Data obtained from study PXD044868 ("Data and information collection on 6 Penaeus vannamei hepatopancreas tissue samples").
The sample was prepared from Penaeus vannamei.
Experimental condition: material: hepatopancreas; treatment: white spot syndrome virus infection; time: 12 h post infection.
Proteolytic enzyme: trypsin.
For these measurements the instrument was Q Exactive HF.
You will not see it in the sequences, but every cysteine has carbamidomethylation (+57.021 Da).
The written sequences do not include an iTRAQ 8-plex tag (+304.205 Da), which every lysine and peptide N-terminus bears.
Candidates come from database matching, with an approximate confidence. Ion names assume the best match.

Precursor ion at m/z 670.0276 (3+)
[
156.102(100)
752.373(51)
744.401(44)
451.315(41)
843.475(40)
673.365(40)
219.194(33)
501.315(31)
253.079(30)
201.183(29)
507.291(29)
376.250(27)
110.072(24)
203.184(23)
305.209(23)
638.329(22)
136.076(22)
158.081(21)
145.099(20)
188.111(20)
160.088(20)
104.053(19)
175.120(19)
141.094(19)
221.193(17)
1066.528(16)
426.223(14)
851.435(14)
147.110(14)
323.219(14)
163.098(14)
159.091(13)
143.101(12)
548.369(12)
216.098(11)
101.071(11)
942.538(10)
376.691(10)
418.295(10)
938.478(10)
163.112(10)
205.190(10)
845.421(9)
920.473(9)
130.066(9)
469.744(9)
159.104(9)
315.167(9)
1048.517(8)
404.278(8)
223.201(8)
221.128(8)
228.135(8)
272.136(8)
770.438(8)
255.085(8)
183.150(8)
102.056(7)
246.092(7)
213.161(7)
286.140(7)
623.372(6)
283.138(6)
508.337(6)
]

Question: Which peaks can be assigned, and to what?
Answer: 175.12 y1, 501.32 y4, 673.37 y6, 744.40 y7, 843.48 y8, 942.54 y9, 376.25 b1, 507.29 b2, 638.33 b3, 752.37 b4, 851.44 b5, 938.48 b6, 1066.53 b7, 272.14 y2-NH3, 920.47 b6-H2O, 1048.52 b7-H2O, 228.14 internal-VAG, 286.14 internal-GDL, 315.17 internal-VSQ, 101.07 Q immonium, 104.05 M immonium

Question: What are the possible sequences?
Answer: AMMNVSQVVAGDLVNR (high, 99%)

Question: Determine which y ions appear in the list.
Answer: y1, y4, y6, y7, y8 and y9.

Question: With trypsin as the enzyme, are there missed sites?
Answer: It has none.

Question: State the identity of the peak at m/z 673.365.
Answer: m/z 673.365 is due to y6, that is, the last 6 residues (GDLVNR), charge 1+.